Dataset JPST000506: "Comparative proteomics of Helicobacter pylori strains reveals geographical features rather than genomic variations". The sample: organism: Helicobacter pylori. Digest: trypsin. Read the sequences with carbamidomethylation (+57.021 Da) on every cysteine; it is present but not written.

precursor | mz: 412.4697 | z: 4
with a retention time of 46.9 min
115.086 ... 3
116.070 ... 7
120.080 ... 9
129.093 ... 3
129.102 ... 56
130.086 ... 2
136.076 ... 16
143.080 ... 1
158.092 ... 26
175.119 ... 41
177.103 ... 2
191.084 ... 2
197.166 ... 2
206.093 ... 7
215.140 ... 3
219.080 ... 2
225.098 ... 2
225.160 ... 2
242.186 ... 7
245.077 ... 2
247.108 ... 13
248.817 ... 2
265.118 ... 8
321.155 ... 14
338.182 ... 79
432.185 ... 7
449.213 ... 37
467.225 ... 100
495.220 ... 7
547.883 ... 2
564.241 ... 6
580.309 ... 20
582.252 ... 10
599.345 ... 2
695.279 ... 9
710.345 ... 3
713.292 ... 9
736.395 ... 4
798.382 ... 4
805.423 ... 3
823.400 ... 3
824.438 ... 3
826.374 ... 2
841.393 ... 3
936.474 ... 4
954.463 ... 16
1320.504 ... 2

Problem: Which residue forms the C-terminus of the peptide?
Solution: Arginine (R)

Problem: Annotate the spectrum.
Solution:
136.076  imm(Y)
158.092  y1-NH3
175.119  y1
191.084  int. SM-CO
219.080  int. SM
225.098  int. HS
225.160  b2-NH3
242.186  b2
245.077  int. DE
321.155  y2-NH3
338.182  y2
449.213  y3-H2O
467.225  y3
495.220  int. DEIH
580.309  y4
599.345  b5
736.395  b6
805.423  b7-H2O
824.438  y6
954.463  b8

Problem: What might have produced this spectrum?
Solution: LKDEIHSMIIEYR - confident, 98%